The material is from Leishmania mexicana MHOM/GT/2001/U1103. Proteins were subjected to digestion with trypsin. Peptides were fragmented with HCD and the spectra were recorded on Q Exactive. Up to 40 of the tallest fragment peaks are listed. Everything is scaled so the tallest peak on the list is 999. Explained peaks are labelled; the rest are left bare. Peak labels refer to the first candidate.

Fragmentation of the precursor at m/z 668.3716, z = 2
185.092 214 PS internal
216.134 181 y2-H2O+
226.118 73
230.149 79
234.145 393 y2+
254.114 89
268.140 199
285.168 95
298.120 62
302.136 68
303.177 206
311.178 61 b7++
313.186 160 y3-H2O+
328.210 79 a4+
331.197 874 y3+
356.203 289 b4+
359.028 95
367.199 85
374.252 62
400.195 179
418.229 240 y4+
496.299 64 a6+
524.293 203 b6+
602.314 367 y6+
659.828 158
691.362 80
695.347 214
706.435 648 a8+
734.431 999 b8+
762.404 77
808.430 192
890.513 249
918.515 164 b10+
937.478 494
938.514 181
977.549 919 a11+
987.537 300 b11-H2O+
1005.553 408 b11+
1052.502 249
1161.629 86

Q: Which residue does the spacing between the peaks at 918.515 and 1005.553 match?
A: The spacing of 87.038 matches serine (S), whose residue mass is 87.032.

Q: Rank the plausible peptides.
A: GAARPAPLPSSPSK 0.98

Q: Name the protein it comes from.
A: Uncharacterized protein (LMXM_22_1070, E9AVT9), residues 85 to 98.

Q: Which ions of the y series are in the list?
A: y2, y3, y4 and y6.